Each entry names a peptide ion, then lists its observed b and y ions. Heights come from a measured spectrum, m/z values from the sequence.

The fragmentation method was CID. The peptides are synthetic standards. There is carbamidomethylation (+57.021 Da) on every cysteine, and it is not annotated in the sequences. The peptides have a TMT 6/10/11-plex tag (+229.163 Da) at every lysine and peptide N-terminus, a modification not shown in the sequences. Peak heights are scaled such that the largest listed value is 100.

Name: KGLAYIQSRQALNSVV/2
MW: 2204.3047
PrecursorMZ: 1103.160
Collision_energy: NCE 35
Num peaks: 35
443.7589 1 y8²⁺
487.2749 1 y9²⁺
531.3137 1 y5
587.4281 23 b1
602.3508 2 y6
644.4496 8 b2
660.4080 2 b8²⁺
689.3779 2 y12²⁺
724.8964 3 y13²⁺
730.4094 6 y7
738.4586 14 b9²⁺
757.5336 21 b3
781.4385 6 y14²⁺
802.4879 15 b10²⁺
828.5707 25 b4
838.0064 24 b11²⁺
886.5105 13 y8
894.5485 26 b12²⁺
951.5699 58 b13²⁺
973.5425 23 y9
991.6341 27 b5
995.0859 65 b14²⁺
1044.6201 100 b15²⁺
1104.7181 5 b6
1214.6852 15 y11
1232.7767 17 b7
1319.8087 4 b8
1377.7485 15 y12
1448.7856 15 y13
1475.9099 5 b9
1561.8696 5 y14
1603.9684 2 b10
1618.8911 26 y15
1675.0055 3 b11
1788.0896 2 b12

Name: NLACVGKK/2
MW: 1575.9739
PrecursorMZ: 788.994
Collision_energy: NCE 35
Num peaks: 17
344.2131 8 b1
376.2757 5 y1
445.3154 1 y4²⁺
457.2972 7 b2
525.3307 2 y5²⁺
528.3343 7 b3
560.8493 2 y6²⁺
601.3600 3 b7²⁺
617.3913 5 y7²⁺
688.3650 12 b4
733.5336 100 y2
844.4548 2 b6
889.6235 6 y4
1049.6542 10 y5
1120.6913 11 y6
1201.7128 4 b7
1233.7754 4 y7

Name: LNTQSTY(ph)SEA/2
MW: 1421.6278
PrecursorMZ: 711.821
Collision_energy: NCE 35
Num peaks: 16
219.0975 2 y2
306.1296 14 y3
343.2543 5 b1
457.2972 8 b2
549.1592 23 y4
558.3448 14 b3
650.2069 37 y5
686.4034 72 b4
737.2390 18 y6
773.4355 24 b5
865.2975 5 y7
874.4832 42 b6
966.3452 10 y8
1080.3882 2 y9
1117.5128 100 b7
1204.5448 21 b8

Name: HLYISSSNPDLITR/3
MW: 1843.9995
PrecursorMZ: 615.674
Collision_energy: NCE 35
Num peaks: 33
276.1666 7 y2
322.1919 9 b3²⁺
357.7109 15 y6²⁺
367.2291 3 b1
378.7339 30 b4²⁺
389.2507 9 y3
414.7323 7 y7²⁺
422.2499 15 b5²⁺
458.2484 3 y8²⁺
465.7660 9 b6²⁺
480.3132 10 b2
501.7644 6 y9²⁺
502.3347 16 y4
509.2820 12 b7²⁺
545.2804 19 y10²⁺
566.3034 100 b8²⁺
601.8224 13 y11²⁺
643.3765 22 b3
672.3433 7 b10²⁺
683.3541 1 y12²⁺
714.4145 100 y6
728.8853 9 b11²⁺
756.4606 15 b4
785.4274 15 b12²⁺
828.4574 21 y7
835.9512 6 b13²⁺
843.4926 12 b5
915.4894 12 y8
930.5247 3 b6
1002.5214 6 y9
1017.5566 1 b7
1089.5535 9 y10
1131.5996 6 b8

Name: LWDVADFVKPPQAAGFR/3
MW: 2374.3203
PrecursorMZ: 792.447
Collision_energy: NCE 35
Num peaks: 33
343.2543 9 b1
379.2088 1 y3
422.2272 3 y8²⁺
450.2459 2 y4
521.2831 2 y5
529.3336 6 b2
600.8561 18 y9²⁺
644.3605 40 b3
649.3416 2 y6
650.3904 5 y10²⁺
723.9246 100 y11²⁺
743.4290 8 b4
746.3944 5 y7
766.9475 62 b9²⁺
781.4380 5 y12²⁺
814.4661 5 b5
815.4739 5 b10²⁺
816.9566 4 y13²⁺
843.4471 69 y8
866.4908 59 y14²⁺
924.0043 9 y15²⁺
928.0295 5 b12²⁺
929.4930 70 b6
963.5481 4 b13²⁺
999.0667 4 b14²⁺
1017.0439 29 y16²⁺
1027.5774 3 b15²⁺
1076.5614 6 b7
1101.1116 10 b16²⁺
1175.6299 6 b8
1200.7051 6 y9
1299.7734 1 y10
1532.8877 3 b9

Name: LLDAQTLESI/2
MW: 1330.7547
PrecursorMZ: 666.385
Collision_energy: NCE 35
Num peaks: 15
219.1339 23 y2
343.2543 13 b1
348.1765 23 y3
456.3383 10 b2
461.2606 10 y4
562.3083 19 y5
571.3653 16 b3
642.4024 13 b4
690.3668 3 y6
770.4610 58 b5
871.5087 58 b6
876.4309 3 y8
984.5927 100 b7
989.5150 10 y9
1113.6353 90 b8

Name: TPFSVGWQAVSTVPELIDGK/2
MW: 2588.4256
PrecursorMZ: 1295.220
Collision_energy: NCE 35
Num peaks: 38
376.2757 4 y1
433.2972 40 y2
548.3242 10 y3
575.3391 4 b3
644.3715 4 y10²⁺
661.4082 5 y4
662.3711 14 b4
693.9057 2 y11²⁺
761.4395 17 b5
774.4922 10 y5
793.4536 2 y13²⁺
818.4610 12 b6
886.4932 5 y14²⁺
903.5349 4 y6
964.5381 1 y16²⁺
1000.5876 100 y7
1004.5403 12 b7
1008.0542 2 y17²⁺
1081.5884 2 y18²⁺
1099.6560 16 y8
1130.1147 14 y19²⁺
1132.5989 20 b8
1200.7037 13 y9
1203.6360 21 b9
1287.7357 2 y10
1302.7043 10 b10
1386.8042 16 y11
1389.7365 9 b11
1457.8413 17 y12
1490.7841 8 b12
1585.8999 11 y13
1589.8525 30 b13
1686.9053 2 b14
1771.9791 4 y14
1815.9479 4 b15
1829.0006 20 y15
1928.0691 3 y16
1929.0320 4 b16

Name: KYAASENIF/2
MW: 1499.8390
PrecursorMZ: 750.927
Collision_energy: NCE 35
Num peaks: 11
446.7865 5 b4²⁺
490.3025 5 b5²⁺
554.8238 12 b6²⁺
587.4281 4 b1
611.8452 69 b7²⁺
668.3873 100 b8²⁺
821.5286 2 b3
892.5657 4 b4
979.5977 2 b5
1108.6403 3 b6
1222.6832 3 b7